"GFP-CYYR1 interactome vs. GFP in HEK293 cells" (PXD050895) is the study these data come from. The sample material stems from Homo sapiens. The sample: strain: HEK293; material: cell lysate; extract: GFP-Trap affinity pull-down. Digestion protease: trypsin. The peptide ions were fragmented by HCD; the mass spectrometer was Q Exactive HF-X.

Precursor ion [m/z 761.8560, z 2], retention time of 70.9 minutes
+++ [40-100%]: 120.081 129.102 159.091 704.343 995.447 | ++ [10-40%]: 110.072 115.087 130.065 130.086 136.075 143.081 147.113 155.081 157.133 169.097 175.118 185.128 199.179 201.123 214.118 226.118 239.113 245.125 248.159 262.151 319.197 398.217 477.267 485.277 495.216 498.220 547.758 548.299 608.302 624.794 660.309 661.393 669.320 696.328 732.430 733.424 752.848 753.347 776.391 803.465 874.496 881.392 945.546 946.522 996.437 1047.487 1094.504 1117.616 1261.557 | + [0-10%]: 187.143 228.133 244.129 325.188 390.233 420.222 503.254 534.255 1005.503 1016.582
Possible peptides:
#1 DGFRFFTNFESR | highly likely, 90%
Modifications: none
Chemical formula: C70H95N19O20
Theoretical neutral mass: 1521.7001 Da
Backbone bonds with an ion: 5 of 11
Protein: Pyridoxine-5'-phosphate oxidase (PNPO, Q9NVS9)
Location: 105-116
Organism: Homo sapiens
Measured neutral mass: 1521.697 Da
Explained peaks:
- y1, 175.118
- y2, 262.151
- y6, 753.347
- y8, 1047.487
- y11++, 704.343
- b10, 1261.557
- y2-NH3, 245.125
- parent-H2O++, 752.848
- imm F, 120.081